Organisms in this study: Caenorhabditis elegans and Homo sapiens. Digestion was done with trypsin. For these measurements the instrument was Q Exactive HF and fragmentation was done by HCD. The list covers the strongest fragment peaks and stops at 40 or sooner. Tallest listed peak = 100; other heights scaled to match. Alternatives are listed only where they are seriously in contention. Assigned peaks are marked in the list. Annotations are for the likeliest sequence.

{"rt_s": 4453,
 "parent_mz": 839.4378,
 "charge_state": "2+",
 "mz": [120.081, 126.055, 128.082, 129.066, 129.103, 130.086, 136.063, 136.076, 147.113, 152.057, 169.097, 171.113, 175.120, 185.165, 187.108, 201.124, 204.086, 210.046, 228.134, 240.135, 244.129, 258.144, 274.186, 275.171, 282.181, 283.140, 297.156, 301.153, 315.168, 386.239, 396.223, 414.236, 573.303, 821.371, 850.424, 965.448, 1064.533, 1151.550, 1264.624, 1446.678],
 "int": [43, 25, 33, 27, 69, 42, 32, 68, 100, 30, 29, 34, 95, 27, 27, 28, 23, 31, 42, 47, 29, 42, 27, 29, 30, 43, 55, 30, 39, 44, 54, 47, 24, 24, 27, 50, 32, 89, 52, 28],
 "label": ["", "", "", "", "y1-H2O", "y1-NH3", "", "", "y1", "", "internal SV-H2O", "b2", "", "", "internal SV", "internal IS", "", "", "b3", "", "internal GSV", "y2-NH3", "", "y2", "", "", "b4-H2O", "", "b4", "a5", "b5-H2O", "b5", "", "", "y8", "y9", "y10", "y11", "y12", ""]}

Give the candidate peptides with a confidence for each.
LGGSVISVDSQSSSVQK
Match confidence: secure